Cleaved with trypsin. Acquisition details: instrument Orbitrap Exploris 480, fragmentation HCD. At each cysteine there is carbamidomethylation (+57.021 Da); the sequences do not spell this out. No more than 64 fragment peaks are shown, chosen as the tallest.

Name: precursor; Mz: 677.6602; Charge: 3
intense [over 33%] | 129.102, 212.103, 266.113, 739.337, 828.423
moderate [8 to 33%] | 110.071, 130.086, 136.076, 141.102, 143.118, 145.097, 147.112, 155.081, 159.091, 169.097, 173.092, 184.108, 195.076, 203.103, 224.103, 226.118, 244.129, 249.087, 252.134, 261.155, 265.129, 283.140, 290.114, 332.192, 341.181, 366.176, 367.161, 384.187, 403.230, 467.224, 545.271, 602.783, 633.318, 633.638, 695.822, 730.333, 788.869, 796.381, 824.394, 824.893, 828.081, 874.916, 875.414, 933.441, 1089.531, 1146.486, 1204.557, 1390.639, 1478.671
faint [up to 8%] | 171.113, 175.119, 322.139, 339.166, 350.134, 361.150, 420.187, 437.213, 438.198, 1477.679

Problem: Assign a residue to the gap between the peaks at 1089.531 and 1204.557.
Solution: A difference of 115.026 is observed; it matches aspartate (D), residue mass 115.027.

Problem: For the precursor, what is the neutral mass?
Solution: 2029.959 Da = 3 × (m/z − 1.00728).

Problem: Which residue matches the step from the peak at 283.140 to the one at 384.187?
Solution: The distance between the peaks is 101.047, which fits the residue mass of threonine (T), 101.048.

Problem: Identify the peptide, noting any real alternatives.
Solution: NPATAVSWDGVHYTEAANK
ID confidence: very likely

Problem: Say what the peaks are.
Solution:
129.102  y1-H2O
739.337  y13²⁺
212.103  b2
266.113  b3-NH3
933.441  y8
110.071  imm(H)
788.869  y14²⁺
796.381  y7
195.076  b2-NH3
136.076  imm(Y)
147.112  y1
283.140  b3
261.155  y2
159.091  imm(W)
173.092  internal AT
1089.531  y10
467.224  y8²⁺
633.318  y6
169.097  internal PA
824.893  y15²⁺ 13C
545.271  y10²⁺
875.414  y16²⁺ 13C
695.822  y12²⁺
824.394  y15²⁺
1204.557  y11
184.108  a2
130.086  y1-NH3
141.102  internal PA-CO
244.129  y2-NH3
265.129  b3-H2O
143.118  internal AV-CO
367.161  b4-NH3
155.081  internal AT-H2O
874.916  y16²⁺
403.230  y4
1478.671  y13 13C
332.192  y3
602.783  y11²⁺
384.187  b4
145.097  internal AT-CO
730.333  y13-H2O²⁺
341.181  internal PATA
1390.639  y12
366.176  b4-H2O
1477.679  y13
437.213  b5-H2O
171.113  internal AV
438.198  b5-NH3

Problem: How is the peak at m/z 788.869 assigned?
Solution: The signal at m/z 788.869 corresponds to y14²⁺, namely the last 14 residues (VSWDGVHYTEAANK), charge 2+.

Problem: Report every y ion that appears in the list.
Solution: y1, y2, y3, y4, y6, y7, y8, y10, y11, y12, y13, y14, y15 and y16.

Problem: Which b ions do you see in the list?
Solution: b2, b3 and b4.

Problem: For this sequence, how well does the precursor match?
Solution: The theoretical m/z is 677.6571, which gives an error of +4.6 ppm.